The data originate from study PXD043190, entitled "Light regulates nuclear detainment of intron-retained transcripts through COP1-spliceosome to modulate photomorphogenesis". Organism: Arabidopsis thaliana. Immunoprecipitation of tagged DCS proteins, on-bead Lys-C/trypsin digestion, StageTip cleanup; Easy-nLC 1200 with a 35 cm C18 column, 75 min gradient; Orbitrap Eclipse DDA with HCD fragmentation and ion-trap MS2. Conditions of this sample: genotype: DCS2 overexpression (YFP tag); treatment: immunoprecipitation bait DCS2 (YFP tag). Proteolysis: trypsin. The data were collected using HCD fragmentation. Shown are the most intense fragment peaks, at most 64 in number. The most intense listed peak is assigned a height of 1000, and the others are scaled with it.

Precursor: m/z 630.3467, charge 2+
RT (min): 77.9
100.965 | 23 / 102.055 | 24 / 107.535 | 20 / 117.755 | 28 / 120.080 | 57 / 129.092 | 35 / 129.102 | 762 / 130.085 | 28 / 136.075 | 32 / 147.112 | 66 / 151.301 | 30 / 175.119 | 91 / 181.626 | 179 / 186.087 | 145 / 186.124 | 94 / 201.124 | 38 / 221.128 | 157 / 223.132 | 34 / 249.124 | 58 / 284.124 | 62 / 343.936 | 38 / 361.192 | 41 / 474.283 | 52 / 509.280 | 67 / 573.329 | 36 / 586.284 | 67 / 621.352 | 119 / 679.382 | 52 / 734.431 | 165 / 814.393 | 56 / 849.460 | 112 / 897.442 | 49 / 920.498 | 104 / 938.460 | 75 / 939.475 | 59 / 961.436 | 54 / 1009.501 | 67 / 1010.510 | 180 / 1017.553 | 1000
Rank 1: GGKPADIFLWR
Probability correct: 0.99
Chemical formula: C60H90N16O14
Monoisotopic mass: 1258.6822 Da
Intensity explained: 45%
Backbone bonds with an ion: 8 of 10
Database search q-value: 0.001
Neutral mass: 1258.679 Da
Termini: one end was not made by the enzyme
Order not shown by the fragments: L9-W10
Ion assignments:
175.119: y1
474.283: y3
621.352: y4
734.431: y5
849.460: y6
920.498: y7
1017.553: y8
509.280: y8++
573.329: y9++
186.124: internal-GK
284.124: internal-PAD
120.080: imm F